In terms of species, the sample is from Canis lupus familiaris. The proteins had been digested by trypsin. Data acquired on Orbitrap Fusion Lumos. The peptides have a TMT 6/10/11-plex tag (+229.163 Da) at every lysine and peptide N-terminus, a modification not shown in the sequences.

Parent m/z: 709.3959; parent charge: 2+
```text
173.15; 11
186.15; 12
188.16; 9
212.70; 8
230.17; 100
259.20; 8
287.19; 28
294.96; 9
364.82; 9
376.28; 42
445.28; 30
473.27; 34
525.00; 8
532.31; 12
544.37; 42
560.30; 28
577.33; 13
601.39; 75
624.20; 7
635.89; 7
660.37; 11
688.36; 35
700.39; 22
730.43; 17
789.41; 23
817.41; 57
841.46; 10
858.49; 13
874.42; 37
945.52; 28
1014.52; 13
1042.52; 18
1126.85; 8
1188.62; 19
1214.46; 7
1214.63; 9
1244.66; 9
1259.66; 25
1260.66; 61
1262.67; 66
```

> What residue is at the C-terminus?
Lysine (K).

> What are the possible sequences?
GWSQEGPAK
Confidence in the match: confident
Lower-ranked matches: none

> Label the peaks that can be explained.
tag ion 230.17, a1+ 259.20, b1+ 287.19, y1+ 376.28, a2+ 445.28, b2+ 473.27, a3+ 532.31, y3+ 544.37, b3+ 560.30, y4+ 601.39, a4+ 660.37, b4+ 688.36, prec-H2O++ 700.39, y5+ 730.43, a5+ 789.41, b5+ 817.41, y6-NH3+ 841.46, y6+ 858.49, b6+ 874.42, y7+ 945.52, a8+ 1014.52, b8+ 1042.52

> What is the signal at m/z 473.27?
The m/z 473.27 peak is b2+, meaning the first 2 residues (GW), charge 1+.

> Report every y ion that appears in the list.
y1, y3, y4, y5, y6 and y7.

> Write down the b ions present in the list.
b1, b2, b3, b4, b5, b6 and b8.